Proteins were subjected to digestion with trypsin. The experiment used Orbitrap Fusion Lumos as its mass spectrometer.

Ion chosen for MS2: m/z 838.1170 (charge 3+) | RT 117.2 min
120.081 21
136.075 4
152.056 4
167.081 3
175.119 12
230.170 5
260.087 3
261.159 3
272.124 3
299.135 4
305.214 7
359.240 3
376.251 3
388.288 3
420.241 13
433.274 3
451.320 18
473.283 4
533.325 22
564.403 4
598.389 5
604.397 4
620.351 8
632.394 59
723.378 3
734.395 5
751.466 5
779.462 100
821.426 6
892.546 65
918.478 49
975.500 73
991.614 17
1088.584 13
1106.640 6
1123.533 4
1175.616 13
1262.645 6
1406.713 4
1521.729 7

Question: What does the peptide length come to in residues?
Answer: It has 21 residues.

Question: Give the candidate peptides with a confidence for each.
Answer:
* [TMTpro]-DIVFLVDGSSSLGPSNFNAIR (99%)

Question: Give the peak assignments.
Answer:
imm(F)	120.081
y_1	175.119
internal DGS	260.087
internal FL	261.159
internal VDG	272.124
internal PSN	299.135
whole tag	305.214
y_3	359.240
b_1	420.241
y_4	473.283
b_2	533.325
a_3	604.397
y_5	620.351
b_3	632.394
y_6	734.395
a_4	751.466
b_4	779.462
y_7	821.426
b_5	892.546
y_8	918.478
y_9	975.500
b_6	991.614
y_10	1088.584
b_7	1106.640
y_11	1175.616
y_12	1262.645
y_14	1406.713
y_15	1521.729

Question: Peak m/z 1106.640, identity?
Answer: m/z 1106.640 = b_7; the first 7 residues (DIVFLVD), charge 1+.

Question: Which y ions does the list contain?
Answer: y1, y3, y4, y5, y6, y7, y8, y9, y10, y11, y12, y14 and y15.

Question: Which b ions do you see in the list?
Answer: b1, b2, b3, b4, b5, b6 and b7.